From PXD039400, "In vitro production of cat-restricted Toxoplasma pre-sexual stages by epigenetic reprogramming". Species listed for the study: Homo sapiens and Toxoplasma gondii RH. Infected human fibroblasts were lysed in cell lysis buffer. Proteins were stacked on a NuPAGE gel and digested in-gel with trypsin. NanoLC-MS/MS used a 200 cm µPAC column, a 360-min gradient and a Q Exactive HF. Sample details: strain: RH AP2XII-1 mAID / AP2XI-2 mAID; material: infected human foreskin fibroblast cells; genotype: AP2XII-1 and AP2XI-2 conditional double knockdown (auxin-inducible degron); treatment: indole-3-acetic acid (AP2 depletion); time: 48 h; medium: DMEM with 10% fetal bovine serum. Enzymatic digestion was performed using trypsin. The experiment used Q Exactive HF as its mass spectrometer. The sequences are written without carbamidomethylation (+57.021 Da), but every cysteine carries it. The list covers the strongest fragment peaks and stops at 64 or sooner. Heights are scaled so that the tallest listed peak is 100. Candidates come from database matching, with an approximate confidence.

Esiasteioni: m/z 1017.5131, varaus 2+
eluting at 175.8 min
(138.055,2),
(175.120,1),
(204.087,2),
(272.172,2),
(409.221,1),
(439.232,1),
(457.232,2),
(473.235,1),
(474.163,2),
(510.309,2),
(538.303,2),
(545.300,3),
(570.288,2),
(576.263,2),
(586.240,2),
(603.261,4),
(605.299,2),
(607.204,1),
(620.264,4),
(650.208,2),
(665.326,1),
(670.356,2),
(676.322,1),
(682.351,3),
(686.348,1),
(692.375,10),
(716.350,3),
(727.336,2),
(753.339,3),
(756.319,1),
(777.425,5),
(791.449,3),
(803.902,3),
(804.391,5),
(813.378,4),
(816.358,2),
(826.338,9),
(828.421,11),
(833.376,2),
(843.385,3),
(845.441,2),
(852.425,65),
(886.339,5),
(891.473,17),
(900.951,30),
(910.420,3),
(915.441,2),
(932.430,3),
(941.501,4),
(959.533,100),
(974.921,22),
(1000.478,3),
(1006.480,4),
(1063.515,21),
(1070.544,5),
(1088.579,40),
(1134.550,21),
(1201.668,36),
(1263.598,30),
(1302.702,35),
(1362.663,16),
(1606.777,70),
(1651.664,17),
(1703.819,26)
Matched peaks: 175.12: y1 +R, 272.17: y2 +P, 545.30: y5 +SSV, 692.38: y6 +F, 791.45: y7 +V, 959.53: y9 +PA, 1088.58: y10 +E, 1201.67: y11 +L, 1302.70: y12 +T, 457.23: b4, 833.38: b7 +M(ox)QT, 816.36: b7-NH3
Sequences that fit:
- LLDDM(ox)QTLEPAVFSSVPR (99%)
Error: -1.1 ppm
Backbone bonds with an ion: 10 of 17
Protein: Long-chain fatty acid CoA ligase, putative (BN1205_103635, V4YTZ2)
Location: 396-413
Residues the ladder does not order: L1-D4, M5-Q6, P10-A11, S14-V16
Probably co-isolated: FSPPPFVEAGDNPASIAYR (2+, m/z 1018.00): 409.22: y3, 777.43: y7, 891.47: y8, 1063.52: y10, 1263.60: y12, 1362.66: y13